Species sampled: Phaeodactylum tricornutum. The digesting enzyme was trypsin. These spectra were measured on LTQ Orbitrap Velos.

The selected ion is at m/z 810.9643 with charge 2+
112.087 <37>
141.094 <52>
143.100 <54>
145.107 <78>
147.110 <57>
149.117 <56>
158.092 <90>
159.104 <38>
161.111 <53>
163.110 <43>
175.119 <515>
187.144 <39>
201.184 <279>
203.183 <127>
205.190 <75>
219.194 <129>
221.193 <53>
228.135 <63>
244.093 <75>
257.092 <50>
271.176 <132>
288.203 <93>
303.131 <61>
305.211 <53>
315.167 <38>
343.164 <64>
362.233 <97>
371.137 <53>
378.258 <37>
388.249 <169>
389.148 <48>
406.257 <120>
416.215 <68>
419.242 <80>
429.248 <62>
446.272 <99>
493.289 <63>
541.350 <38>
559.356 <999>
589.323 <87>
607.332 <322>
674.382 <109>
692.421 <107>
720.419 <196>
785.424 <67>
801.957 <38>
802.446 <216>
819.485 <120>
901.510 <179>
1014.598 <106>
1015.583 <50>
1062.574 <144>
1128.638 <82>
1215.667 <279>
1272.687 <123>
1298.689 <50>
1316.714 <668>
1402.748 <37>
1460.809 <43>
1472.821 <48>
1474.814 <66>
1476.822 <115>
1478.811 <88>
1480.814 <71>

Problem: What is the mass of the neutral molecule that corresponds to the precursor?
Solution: Neutral mass = 2 × (m/z − 1.00728) = 1619.914 Da.

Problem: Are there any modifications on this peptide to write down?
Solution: Yes, specifically an iTRAQ 8-plex tag on the N-terminus.

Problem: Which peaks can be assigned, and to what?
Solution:
* 175.12 = y1 +R
* 288.20 = y2 +L
* 446.27 = y4 +GT
* 559.36 = y5 +L
* 674.38 = y6 +D
* 802.45 = y7 +Q
* 901.51 = y8 +V
* 1014.60 = y9 +I
* 1128.64 = y10 +N
* 1215.67 = y11 +S
* 406.26 = b1 +[iTRAQ8plex]-T
* 493.29 = b2 +S
* 607.33 = b3 +N
* 720.42 = b4 +I
* 819.49 = b5 +V
* 1062.57 = b7 +QD
* 158.09 = y1-NH3
* 271.18 = y2-NH3
* 429.25 = y4-NH3
* 541.35 = y5-H2O
* 589.32 = b3-H2O
* 692.42 = a4
* 801.96 = precursor-H2O^2+
* 228.14 = int(NI)
* 244.09 = int(QD)
* 315.17 = int(SNI)
* 343.16 = int(VQD)
* 112.09 = imm R-NH3
* 305.21 = tag ion

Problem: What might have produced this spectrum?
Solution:
1. [iTRAQ8plex]-TSNIVQDLGTLR 99%

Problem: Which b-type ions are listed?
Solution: b1, b2, b3, b4, b5 and b7.